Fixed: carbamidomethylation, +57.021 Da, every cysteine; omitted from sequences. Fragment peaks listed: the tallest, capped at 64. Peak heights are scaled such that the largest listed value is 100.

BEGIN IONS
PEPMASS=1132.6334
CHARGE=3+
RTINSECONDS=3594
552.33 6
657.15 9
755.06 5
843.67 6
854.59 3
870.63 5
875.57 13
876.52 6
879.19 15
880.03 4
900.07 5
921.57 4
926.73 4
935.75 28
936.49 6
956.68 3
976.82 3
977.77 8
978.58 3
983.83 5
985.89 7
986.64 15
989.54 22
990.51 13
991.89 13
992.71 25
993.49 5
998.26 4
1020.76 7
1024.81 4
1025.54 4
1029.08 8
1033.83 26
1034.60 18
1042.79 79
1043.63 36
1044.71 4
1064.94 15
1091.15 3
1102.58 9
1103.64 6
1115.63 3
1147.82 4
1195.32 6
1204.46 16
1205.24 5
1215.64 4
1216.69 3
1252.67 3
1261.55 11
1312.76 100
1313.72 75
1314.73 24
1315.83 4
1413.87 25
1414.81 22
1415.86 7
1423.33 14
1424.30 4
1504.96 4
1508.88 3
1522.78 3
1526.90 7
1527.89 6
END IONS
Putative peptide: ADLPLDFHIMGNVVYAILTPILNPLIYTLR, 90%
Calculated monoisotopic mass: 3394.8727 Da | Mass error: +1.7 ppm | Intensity explained: 62% | Bond coverage: 11 of 29 | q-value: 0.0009 | Neutral mass: 3394.878 Da | Residues the ladder does not order: A1-V14, P24-I26, Y27-R30
Peak labels:
y11 1312.76
b19^2 1042.79
y11 M+1 1313.72
b17^2 935.75
y12 1413.87
y8 989.54
y12 M+1 1414.81
b22^2 1204.46
b16^2 879.19
b18^2 991.89
y8 M+1 990.51
y7 875.57
b23^2 1261.55
y11^2 657.15
y9 1102.58
y13 1526.90
b15^2 843.67
y9 M+1 1103.64
y4 552.33
y13 M+1 1527.89
y7 M+1 876.52
b21^2 1147.82
y10 1215.64
b20^2 1091.15
y13-H2O 1508.88
b14 1522.78
y10 M+1 1216.69

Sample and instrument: Experimental condition: run type: standard; material: synthetic tryptic peptide pool. Instrument = Orbitrap Fusion ETD; fragmentation = CID. Low-resolution MS/MS; allow 0.5 m/z on fragment masses. Sample: chemically synthesised peptides.